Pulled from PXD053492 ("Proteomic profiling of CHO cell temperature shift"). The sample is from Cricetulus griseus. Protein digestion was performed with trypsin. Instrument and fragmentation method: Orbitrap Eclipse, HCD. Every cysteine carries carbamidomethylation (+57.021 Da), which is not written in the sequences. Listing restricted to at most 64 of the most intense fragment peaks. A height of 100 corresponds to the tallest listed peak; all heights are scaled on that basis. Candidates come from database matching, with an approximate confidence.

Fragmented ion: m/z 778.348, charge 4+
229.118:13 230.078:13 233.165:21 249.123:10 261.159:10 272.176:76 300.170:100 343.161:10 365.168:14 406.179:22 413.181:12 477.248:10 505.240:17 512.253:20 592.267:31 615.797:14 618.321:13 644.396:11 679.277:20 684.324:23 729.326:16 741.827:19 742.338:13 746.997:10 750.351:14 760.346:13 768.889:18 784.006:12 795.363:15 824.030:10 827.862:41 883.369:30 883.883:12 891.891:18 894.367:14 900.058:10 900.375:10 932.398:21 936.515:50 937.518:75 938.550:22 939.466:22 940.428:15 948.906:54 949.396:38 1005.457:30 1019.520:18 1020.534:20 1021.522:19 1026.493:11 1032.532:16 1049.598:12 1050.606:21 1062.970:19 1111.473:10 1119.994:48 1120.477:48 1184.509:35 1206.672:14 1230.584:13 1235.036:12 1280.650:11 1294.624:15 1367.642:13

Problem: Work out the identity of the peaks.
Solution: 592.27 (y4) | 729.33 (y5) | 365.17 (y5++) | 939.47 (y7) | 1026.49 (y8) | 1230.58 (y10) | 615.80 (y10++) | 1367.64 (y11) | 684.32 (y11++) | 827.86 (y14++) | 891.89 (y15++) | 948.91 (y16++) | 1005.46 (y17++) | 1062.97 (y18++) | 1119.99 (y19++) | 747.00 (y19+++) | 1184.51 (y20++) | 1235.04 (y21++) | 900.06 (y23+++) | 300.17 (b2) | 505.24 (y8-NH3++) | 883.37 (y15-NH3++) | 1111.47 (y19-NH3++) | 932.40 (b16-NH3++) | 272.18 (a2) | 229.12 (LD internal) | 230.08 (DN internal) | 343.16 (LDN internal)

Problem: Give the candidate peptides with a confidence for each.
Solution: LWLDNTENDLNQGDDHGFSPLHWACR 99%

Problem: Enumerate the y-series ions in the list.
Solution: y4, y5, y7, y8, y10, y11, y14, y15, y16, y17, y18, y19, y20, y21 and y23.